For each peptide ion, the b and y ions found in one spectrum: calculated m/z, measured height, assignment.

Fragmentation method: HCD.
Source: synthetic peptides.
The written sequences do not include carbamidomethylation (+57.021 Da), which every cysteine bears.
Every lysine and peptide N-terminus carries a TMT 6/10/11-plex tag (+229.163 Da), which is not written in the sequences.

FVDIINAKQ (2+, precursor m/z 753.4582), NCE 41
377.239 35 b1
476.307 14 b2
504.334 13 y2
575.371 14 y3
591.334 100 b3
680.424 4 b8++
689.414 20 y4
704.418 31 b4
802.498 13 y5
817.502 16 b5
915.582 10 y6
931.545 14 b6
1002.582 7 b7
1030.609 7 y7
1129.678 5 y8

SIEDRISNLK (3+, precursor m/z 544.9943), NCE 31
317.202 5 b1
376.276 25 y1
415.732 22 b5++
430.286 5 b2
480.314 67 y6++
489.360 18 y2
537.827 100 y7++
559.329 50 b3
572.812 5 b8++
603.403 12 y3
629.354 2 b9++
658.890 15 y9++
674.356 30 b4
690.435 20 y4
803.519 15 y5

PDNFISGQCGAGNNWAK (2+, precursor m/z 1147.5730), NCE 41
376.276 51 y1
442.250 100 b2
447.313 41 y2
556.293 67 b3
633.392 29 y3
703.361 83 b4
747.435 15 y4
816.445 42 b5
861.478 6 y5
903.477 21 b6
918.500 15 y6
960.499 15 b7
989.537 7 y7
1046.558 8 y8
1088.557 17 b8
1206.589 6 y9
1248.588 9 b9
1305.609 9 b10
1376.647 4 b11
1391.669 3 y11
1478.701 4 y12

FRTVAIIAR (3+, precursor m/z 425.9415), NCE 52
175.119 100 y1
246.156 21 y2
267.173 20 b2++
317.697 16 b3++
359.240 21 y3
367.232 14 b4++
377.239 27 b1
402.750 8 b5++
472.324 8 y4
533.340 2 b2
543.361 12 y5
551.353 1 b8++
634.387 2 b3
642.430 3 y6
733.456 7 b4
743.477 2 y7
804.493 3 b5

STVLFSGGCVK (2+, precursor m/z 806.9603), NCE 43
317.202 57 b1
376.276 53 y1
418.250 100 b2
475.344 14 y2
517.318 72 b3
630.402 40 b4
635.375 5 y3
692.396 6 y4
749.418 10 y5
777.471 10 b5
836.450 12 y6
864.503 3 b6
921.524 2 b7
978.546 2 b8
983.518 7 y7
1096.602 4 y8
1138.576 2 b9